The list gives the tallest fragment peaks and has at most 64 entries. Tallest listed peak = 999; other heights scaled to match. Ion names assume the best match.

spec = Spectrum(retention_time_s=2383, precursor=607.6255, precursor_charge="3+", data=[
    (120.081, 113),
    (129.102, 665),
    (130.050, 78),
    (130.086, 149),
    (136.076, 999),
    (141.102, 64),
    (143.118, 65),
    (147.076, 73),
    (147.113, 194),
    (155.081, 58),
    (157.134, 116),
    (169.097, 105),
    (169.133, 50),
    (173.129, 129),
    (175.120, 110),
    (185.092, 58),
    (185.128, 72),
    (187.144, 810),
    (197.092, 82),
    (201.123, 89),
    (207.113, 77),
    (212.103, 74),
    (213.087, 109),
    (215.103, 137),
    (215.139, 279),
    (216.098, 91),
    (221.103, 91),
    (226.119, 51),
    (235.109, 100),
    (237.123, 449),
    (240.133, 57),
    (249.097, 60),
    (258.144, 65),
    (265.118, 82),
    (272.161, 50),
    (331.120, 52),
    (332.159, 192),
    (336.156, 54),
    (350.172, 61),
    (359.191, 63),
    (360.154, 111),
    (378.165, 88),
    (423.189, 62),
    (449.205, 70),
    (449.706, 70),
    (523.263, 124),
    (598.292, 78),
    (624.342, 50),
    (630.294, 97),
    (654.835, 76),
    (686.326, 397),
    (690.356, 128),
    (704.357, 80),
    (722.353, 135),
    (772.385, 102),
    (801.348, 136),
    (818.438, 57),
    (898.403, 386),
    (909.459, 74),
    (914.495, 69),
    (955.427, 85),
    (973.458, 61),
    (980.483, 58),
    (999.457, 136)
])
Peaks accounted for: y(1)-H2O+ = 129.102, y(1)-NH3+ = 130.086, immonium Y = 136.076, y(1)+ = 147.113, b(2)-H2O+ = 197.092, y(3)++ = 212.103, b(2)+ = 215.103, y(2)-H2O+ = 258.144, internal-ALS = 272.161, internal-TYA = 336.156, a(3)+ = 350.172, y(3)-CH4SO+ = 359.191, b(3)-H2O+ = 360.154, b(3)+ = 378.165, y(3)+ = 423.189, b(4)+ = 449.205, y(10)-CH4SO++ = 598.292, y(10)++ = 630.294, y(12)-CH4SO++ = 690.356, y(12)++ = 722.353, y(7)-CH4SO+ = 909.459, y(7)-H2O+ = 955.427, y(7)+ = 973.458
Sequence: [+42.0106]-ATYALSQAHREQM[+15.9949]EK (99%)
Monoisotopic mass: 1819.8523 Da; Error: +1.3 ppm; Share of listed intensity explained: 40%; Backbone bonds with an ion: 7 of 14; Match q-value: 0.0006; Observed mass: 1819.855 Da; Stretches of unproven order: A1-T2, S6-A8, H9-Q12, M13-E14

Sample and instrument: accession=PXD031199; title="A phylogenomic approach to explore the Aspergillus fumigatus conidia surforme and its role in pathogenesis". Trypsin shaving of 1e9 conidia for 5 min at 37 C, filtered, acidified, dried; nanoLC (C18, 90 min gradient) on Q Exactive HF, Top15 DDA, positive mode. Recorded for this sample: material: conidial surface peptides (trypsin shaving); medium: potato dextrose agar. Enzyme: trypsin. The measurements were made on Q Exactive HF.